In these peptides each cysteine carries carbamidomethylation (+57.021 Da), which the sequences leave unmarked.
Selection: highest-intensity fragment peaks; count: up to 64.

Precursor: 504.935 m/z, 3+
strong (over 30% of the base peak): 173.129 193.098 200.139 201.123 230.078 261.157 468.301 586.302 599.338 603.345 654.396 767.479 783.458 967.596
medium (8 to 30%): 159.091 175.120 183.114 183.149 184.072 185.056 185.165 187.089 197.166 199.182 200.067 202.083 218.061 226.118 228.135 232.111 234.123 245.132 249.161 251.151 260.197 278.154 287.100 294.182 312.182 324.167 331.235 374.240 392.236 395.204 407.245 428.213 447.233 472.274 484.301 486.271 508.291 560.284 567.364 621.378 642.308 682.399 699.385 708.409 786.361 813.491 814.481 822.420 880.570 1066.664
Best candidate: NDGCVSLLSVHALK
Match confidence: confident
Formula: C64H109N19O21S
Calculated monoisotopic mass: 1511.7766 Da
Cleavages seen: 10 of 13
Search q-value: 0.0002
Labelled peaks: 260.197 y2, 331.235 y3, 567.364 y5, 654.396 y6, 767.479 y7, 880.570 y8, 967.596 y9, 484.301 y9(2+), 1066.664 y10, 230.078 b2, 287.100 b3, 202.083 a2, 324.167 internal SVH, 395.204 internal SVHA
Another precursor seems to contribute: LHTYALPITQNIK, charge 3, m/z 504.63; its peaks: 251.151 b2, 374.240 y3, 586.302 b5, 603.345 y5, 699.385 b6, 813.491 y7

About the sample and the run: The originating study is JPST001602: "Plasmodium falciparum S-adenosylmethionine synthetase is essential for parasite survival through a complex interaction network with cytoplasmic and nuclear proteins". The sample: organism: Plasmodium falciparum; strain: NF54; extract: streptavidin pull-down of biotinylated proteins; method: nanoLC-MS/MS Orbitrap Exploris 480 DDA positive mode. Proteins were subjected to digestion with trypsin. The technique used to fragment the peptides was HCD.